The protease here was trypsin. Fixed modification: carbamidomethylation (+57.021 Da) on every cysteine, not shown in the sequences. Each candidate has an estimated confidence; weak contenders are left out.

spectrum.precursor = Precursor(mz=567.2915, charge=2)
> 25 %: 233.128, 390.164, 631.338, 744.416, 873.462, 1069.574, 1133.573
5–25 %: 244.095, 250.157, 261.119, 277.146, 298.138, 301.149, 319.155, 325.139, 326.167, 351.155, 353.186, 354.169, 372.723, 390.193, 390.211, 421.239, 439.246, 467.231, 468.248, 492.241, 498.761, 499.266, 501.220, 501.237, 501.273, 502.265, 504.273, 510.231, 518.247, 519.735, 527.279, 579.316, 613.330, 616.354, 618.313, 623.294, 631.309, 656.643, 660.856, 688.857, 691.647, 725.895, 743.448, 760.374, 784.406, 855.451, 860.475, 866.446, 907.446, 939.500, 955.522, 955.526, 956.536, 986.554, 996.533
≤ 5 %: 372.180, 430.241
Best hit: M[Oxidation]IELLQADGK, probability 0.99
Modified residues: oxidation on M1; Calculated monoisotopic mass: 1132.5798 Da; Matched intensity: 47%; Bonds covered: 7 of 9; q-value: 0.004; Neutral mass: 1132.568 Da; Order not fixed by the main ion series: D8-K10
Assigned peaks: a2 (233.128) | b2 (261.119) | y3-H2O (301.149) | y3 (319.155) | b3-CH4SO (326.167) | y4-H2O (372.180) | y7++ (372.723) | b3 (390.164) | y4 (390.193) | b4-CH4SO (439.246) | y5-NH3 (501.237) | y5 (518.247) | y6-H2O (613.330) | y6 (631.338) | y7 (744.416) | y8-H2O (855.451) | b8-CH4SO (866.446) | y8 (873.462) | y9 (986.554) | precursor (1133.573)